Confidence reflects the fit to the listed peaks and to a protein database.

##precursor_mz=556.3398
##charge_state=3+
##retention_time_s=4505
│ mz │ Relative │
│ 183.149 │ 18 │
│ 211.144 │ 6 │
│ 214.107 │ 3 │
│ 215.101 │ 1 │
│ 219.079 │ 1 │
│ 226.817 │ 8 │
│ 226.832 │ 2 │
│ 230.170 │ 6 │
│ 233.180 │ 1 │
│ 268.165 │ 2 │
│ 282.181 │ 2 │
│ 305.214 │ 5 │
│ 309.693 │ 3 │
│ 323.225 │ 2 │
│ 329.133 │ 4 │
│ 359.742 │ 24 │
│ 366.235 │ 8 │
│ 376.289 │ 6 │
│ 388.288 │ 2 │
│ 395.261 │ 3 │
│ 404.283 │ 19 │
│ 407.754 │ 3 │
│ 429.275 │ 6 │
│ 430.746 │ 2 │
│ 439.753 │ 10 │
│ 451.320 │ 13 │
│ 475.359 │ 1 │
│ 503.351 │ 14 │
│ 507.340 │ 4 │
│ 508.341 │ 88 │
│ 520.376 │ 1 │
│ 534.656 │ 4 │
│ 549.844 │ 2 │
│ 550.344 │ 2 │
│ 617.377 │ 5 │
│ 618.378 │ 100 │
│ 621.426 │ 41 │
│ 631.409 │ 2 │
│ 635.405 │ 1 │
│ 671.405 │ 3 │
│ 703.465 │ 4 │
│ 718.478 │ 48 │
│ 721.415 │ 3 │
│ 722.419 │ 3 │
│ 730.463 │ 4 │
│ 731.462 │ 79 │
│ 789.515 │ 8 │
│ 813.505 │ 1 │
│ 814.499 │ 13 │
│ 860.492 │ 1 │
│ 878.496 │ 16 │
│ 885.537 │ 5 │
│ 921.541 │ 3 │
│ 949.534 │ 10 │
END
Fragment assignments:
451.320 → y1
508.341 → y2
621.426 → y3
718.478 → y4
359.742 → y4²⁺
789.515 → y5
395.261 → y5²⁺
404.283 → b1
503.351 → b2
618.378 → b3
731.462 → b4
878.496 → b5
949.534 → b6
814.499 → b5-CH4SO
860.492 → b5-H2O
885.537 → b6-CH4SO
376.289 → a1
475.359 → a2
703.465 → a4
921.541 → a6
183.149 → PL-CO internal
211.144 → PL internal
215.101 → VD internal
219.079 → M[Oxidation]A internal
268.165 → PLG internal
282.181 → APL internal
305.214 → tag ion
Peptide candidates:
  [TMTpro]-VVDLM[Oxidation]APLGK[TMTpro] (prob. 0.99)
Theoretical neutral mass: 1665.9985 Da
Share of listed intensity explained: 85%
Bonds covered: 9 of 9
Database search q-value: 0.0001
Protein: Transcription termination factor Rho (rho, Q6MRL2)
Species: Bdellovibrio bacteriovorus
Observed mass: 1665.998 Da

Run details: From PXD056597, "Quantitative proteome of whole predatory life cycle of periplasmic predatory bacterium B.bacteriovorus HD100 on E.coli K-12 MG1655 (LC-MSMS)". Origin (species): Bdellovibrio bacteriovorus HD100. Experimental condition: strain: HD100 and K-12 MG1655; material: cell pellet; genotype: wild type; medium: Ca/HEPES buffer. The peptides come from proteins digested with trypsin. Instrument: Orbitrap Fusion Lumos.